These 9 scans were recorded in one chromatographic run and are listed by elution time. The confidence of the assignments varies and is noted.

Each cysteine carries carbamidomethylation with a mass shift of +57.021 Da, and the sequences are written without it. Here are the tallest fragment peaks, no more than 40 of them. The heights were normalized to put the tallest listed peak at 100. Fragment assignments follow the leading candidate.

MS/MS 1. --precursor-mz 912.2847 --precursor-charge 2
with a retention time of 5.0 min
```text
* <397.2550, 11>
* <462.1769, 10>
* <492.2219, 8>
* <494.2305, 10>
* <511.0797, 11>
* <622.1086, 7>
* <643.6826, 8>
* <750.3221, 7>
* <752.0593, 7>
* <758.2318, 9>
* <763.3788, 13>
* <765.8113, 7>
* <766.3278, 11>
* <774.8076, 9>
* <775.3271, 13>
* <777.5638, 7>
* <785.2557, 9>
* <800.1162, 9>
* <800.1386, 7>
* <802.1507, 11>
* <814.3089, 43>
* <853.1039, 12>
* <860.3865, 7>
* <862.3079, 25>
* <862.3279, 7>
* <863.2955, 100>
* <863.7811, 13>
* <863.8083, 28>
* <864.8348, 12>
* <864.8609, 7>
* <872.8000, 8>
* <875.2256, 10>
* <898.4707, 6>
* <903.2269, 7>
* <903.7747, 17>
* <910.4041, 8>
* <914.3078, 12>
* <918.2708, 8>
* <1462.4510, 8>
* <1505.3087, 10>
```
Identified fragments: y4+ at 492.2219 | y6+ at 750.3221 | y7-NH3+ at 862.3279 | precursor-H3PO4++ at 863.2955 | precursor-NH3++ at 903.7747
Best match: KAES[Phospho]S[Phospho]S[Phospho]DEEEESEK (35%)

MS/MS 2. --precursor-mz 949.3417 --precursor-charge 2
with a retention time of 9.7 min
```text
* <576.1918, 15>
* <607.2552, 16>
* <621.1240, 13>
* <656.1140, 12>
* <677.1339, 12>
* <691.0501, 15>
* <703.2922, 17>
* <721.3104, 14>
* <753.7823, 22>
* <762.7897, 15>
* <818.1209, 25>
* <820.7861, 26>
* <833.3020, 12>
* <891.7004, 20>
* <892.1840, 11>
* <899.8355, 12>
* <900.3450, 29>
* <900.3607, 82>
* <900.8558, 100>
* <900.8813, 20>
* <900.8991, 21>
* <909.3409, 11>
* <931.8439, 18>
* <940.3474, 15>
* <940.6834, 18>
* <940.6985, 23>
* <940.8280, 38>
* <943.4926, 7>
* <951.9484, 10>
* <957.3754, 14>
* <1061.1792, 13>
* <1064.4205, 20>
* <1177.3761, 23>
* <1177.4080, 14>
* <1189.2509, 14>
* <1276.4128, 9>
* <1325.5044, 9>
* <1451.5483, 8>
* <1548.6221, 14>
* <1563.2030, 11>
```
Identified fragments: b6+ at 576.1918 | y5+ at 607.2552 | y6-H2O+ at 703.2922 | y6+ at 721.3104 | y12-H2O++ at 753.7823 | y12++ at 762.7897 | precursor-H3PO4++ at 900.3450 | precursor-H2O++ at 940.3474 | precursor-NH3++ at 940.8280 | b10+ at 1177.3761 | b13-H3PO4+ at 1451.5483
Best match: GSNDSDRYS[Phospho]DNEEDSK (25%); alternatively GSNDS[Phospho]DRYSDNEEDSK (20%); alternatively GSNDSDRY[Phospho]SDNEEDSK (10%)
The fragments leave the site open.

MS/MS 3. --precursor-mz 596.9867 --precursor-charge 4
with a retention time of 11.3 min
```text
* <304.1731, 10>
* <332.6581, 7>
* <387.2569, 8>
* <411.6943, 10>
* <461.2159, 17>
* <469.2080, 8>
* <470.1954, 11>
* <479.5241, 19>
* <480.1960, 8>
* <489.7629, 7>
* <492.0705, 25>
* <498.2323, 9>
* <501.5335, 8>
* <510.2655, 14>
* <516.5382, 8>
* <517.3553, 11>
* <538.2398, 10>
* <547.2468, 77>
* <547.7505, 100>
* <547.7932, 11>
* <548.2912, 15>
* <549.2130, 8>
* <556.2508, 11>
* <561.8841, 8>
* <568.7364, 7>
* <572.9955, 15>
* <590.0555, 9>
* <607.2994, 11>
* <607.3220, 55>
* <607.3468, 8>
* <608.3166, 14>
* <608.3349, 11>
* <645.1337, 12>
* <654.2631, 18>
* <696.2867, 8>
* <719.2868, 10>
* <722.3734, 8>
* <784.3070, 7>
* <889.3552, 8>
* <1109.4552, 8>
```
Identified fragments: b6++ at 332.6581 | b8++ at 411.6943 | internal PPEH at 461.2159 | b9++ at 469.2080 | y4+ at 510.2655 | y5+ at 607.3220 | b13-H3PO4++ at 654.2631 | b11+ at 1109.4552
Best match: DRPHASGTDGDES[Phospho]EEDPPEHK (90%)

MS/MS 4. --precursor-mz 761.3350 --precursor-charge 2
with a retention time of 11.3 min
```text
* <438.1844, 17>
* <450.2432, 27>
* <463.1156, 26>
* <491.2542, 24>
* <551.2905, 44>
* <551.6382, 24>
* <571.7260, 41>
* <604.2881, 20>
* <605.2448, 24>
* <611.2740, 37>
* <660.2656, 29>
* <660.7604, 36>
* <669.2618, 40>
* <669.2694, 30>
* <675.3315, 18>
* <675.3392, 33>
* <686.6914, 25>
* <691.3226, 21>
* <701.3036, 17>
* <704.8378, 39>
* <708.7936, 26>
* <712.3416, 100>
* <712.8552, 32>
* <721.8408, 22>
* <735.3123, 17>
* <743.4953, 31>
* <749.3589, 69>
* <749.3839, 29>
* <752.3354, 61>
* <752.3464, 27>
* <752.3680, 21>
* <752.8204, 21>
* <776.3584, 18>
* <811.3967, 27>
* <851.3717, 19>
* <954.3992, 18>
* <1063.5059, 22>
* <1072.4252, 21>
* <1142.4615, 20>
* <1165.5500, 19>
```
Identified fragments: b4+ at 450.2432 | y4+ at 491.2542 | b5+ at 551.2905 | b10-H2O++ at 571.7260 | y10++ at 605.2448 | y11-H2O++ at 660.2656 | y11-NH3++ at 660.7604 | y11++ at 669.2694 | y6+ at 675.3315 | precursor-H3PO4++ at 712.3416 | b7-H3PO4+ at 749.3589 | precursor-H2O++ at 752.3354 | precursor-NH3++ at 752.8204 | y9+ at 1072.4252 | b10-H2O+ at 1142.4615
Best match: ALQHTES[Phospho]PSETNK (90%); alternatively ALQHT[Phospho]ESPSETNK (5%)
The fragments leave the site open.

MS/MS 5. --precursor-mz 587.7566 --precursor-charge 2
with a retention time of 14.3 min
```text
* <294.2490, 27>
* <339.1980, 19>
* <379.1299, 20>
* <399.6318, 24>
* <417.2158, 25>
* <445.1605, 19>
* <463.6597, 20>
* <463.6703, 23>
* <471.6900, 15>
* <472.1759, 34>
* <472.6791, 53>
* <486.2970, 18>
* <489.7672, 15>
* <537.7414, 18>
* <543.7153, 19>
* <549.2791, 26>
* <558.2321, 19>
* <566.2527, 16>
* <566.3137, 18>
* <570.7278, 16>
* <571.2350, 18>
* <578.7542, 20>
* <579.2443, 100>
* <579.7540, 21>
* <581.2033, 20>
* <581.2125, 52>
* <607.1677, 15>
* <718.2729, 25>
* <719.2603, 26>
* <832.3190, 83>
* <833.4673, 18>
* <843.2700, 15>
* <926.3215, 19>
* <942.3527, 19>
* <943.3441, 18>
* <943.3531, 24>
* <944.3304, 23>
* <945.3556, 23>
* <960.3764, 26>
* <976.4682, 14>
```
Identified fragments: y6-NH3++ at 472.1759 | precursor-H2O++ at 578.7542 | precursor-NH3++ at 579.2443 | y3+ at 581.2125 | y4+ at 718.2729 | y5+ at 832.3190 | y6-NH3+ at 943.3441 | y6+ at 960.3764
Best match: TLQNHY[Phospho]YR (60%); alternatively TLQNHYY[Phospho]R (40%)
The fragments leave the site open.

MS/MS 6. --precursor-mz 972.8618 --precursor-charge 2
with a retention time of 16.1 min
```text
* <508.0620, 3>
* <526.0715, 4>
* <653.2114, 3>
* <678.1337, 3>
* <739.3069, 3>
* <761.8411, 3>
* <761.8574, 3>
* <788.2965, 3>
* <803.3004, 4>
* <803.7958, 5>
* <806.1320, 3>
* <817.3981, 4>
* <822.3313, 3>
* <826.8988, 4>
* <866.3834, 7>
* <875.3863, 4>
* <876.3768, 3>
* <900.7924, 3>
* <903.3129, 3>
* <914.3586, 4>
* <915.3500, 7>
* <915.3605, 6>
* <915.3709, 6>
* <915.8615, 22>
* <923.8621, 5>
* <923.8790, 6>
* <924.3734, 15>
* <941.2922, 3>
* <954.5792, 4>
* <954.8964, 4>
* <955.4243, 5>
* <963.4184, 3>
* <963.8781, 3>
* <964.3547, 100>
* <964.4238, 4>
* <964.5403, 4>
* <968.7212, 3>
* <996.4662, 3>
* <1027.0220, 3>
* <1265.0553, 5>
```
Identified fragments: b5+ at 653.2114 | y7+ at 739.3069 | y14-H3PO4++ at 803.3004 | y14-H3PO4++ iso1 at 803.7958 | precursor-H3PO4++ at 923.8790 | precursor-NH3++ at 964.3547 | y9+ at 996.4662
Best match: QIS[Phospho]EDS[Phospho]ERTGGS[Phospho]PSVR (30%); alternatively QIS[Phospho]EDS[Phospho]ERTGGSPS[Phospho]VR (10%); alternatively QIS[Phospho]EDSERTGGS[Phospho]PS[Phospho]VR (10%)
The fragments leave the site open.

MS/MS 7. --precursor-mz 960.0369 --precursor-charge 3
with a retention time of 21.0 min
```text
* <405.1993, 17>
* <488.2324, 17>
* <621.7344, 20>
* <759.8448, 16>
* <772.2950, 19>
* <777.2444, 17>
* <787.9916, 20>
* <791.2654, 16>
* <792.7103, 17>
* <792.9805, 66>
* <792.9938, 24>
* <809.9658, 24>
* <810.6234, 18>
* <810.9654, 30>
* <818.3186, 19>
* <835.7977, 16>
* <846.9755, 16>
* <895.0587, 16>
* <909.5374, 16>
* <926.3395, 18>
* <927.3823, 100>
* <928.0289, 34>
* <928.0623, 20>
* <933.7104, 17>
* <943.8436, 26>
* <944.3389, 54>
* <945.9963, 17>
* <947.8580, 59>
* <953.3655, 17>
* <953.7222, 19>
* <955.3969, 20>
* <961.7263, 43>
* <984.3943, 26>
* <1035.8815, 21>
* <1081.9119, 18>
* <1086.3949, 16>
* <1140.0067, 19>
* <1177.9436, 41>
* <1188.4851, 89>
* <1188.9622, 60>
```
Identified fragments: no ion series assigned
Best match: unassigned

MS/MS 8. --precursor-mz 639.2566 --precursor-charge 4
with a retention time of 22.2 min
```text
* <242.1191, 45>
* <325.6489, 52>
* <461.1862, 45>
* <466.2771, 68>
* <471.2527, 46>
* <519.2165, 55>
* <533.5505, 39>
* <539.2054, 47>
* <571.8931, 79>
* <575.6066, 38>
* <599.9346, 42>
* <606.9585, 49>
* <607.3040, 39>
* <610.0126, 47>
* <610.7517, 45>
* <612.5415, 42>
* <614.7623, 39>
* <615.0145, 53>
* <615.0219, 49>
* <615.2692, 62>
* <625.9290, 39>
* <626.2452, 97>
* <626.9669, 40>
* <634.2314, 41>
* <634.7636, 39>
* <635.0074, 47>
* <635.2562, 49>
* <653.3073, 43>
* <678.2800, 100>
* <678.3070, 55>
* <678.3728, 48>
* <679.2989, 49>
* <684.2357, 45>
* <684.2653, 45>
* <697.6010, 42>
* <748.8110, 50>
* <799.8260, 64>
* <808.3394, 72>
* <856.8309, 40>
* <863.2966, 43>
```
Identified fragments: no ion series assigned
Best match: no peptide assigned

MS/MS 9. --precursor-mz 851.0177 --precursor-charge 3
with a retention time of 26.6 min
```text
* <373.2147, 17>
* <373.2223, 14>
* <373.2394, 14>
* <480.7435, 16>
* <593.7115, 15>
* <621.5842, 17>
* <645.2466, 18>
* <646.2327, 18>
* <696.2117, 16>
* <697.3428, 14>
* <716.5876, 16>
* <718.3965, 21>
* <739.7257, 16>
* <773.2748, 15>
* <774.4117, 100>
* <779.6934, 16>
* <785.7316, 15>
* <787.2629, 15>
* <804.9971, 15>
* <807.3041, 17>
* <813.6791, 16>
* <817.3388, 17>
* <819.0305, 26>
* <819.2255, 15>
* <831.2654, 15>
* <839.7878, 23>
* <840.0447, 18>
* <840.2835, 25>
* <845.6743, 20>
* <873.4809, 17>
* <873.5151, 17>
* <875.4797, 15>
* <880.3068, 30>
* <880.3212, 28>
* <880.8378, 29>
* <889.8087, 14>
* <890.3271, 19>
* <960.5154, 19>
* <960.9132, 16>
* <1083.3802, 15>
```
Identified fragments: y3+ at 373.2223 | b10++ at 696.2117 | b11++ at 739.7257 | y8+ at 774.4117 | b12-H2O++ at 787.2629 | b13-NH3++ at 831.2654 | b13++ at 839.7878 | b13++ iso1 at 840.2835 | y9+ at 873.4809 | b14-H2O++ at 880.3068 | y10+ at 960.5154
Best match: KRTS[Phospho]S[Phospho]TCS[Phospho]NESLSVGGTSVTPR (20%); alternatively KRT[Phospho]SS[Phospho]TCS[Phospho]NESLSVGGTSVTPR (5%); alternatively KRT[Phospho]S[Phospho]STCS[Phospho]NESLSVGGTSVTPR (5%); alternatively KRTS[Phospho]ST[Phospho]CS[Phospho]NESLSVGGTSVTPR (5%)
The fragments leave the site open.

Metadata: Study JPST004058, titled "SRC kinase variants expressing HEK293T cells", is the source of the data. Sample species: Homo sapiens. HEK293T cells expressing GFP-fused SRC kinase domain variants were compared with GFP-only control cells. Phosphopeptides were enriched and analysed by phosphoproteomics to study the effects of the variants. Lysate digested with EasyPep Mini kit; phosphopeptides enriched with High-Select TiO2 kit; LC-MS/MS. Proteins were proteolysed with trypsin.